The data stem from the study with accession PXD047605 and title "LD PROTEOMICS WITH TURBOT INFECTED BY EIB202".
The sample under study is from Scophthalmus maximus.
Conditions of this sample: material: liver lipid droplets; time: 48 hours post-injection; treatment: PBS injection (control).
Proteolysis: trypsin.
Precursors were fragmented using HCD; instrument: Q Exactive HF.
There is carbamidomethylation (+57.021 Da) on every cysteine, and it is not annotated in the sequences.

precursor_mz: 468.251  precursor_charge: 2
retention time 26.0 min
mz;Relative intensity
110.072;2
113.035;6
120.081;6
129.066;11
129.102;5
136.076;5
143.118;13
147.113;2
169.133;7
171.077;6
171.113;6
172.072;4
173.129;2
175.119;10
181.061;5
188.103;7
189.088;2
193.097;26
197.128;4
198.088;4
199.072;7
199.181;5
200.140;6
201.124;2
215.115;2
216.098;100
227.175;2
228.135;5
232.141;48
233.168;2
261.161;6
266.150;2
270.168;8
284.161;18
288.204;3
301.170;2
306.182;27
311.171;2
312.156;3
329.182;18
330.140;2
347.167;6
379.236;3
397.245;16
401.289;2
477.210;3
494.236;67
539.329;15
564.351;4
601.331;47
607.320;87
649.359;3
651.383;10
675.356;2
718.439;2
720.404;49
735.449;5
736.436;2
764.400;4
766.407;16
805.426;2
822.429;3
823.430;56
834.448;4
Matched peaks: 175.119 y1, 232.141 y2, 347.167 y3, 494.236 y4, 607.320 y5, 720.404 y6, 834.448 y7, 216.098 b2, 329.182 b3, 215.115 y2-NH3, 330.140 y3-NH3, 477.210 y4-NH3, 198.088 b2-H2O, 199.072 b2-NH3, 311.171 b3-H2O, 312.156 b3-NH3, 188.103 a2, 199.181 int. II-CO, 200.140 int. NI-CO, 227.175 int. II, 228.135 int. NI, 261.161 int. IF, 120.081 F immonium
Peptide matches: {"TNIIFDGR": "very strong, 99%"}
Monoisotopic mass: 934.4872 Da
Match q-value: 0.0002
Order not fixed by the main ion series: none